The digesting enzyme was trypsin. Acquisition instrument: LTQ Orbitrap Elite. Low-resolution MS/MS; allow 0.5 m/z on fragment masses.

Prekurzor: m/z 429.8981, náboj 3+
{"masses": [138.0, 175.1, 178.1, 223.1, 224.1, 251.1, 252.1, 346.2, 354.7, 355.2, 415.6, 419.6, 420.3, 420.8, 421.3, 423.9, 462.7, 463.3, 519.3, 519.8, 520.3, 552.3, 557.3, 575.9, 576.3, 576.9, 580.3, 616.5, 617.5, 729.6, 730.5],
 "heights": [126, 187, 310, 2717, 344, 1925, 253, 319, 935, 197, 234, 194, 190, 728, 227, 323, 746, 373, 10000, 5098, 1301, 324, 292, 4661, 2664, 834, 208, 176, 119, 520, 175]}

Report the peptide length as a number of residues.
10 residues long.

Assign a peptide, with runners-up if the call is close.
HIISEREFTR - confident

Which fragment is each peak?
m/z 223.1: a2
m/z 251.1: b2
m/z 354.7: y5++
m/z 462.7: y7++
m/z 519.3: y8++
m/z 552.3: y4
m/z 557.3: b9++
m/z 575.9: y9++
m/z 580.3: b5

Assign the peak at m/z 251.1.
Peak m/z 251.1 -> b2: the first 2 residues (HI), charge 1+.

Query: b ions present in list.
b2, b5 and b9.

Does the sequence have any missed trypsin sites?
1 skipped, after R6.

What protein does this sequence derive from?
Heterodisulfide reductase subunit B (BAE27_00995, A0A1E7YR02), residues 314 to 323; the same sequence is also encoded elsewhere (other genes: 1).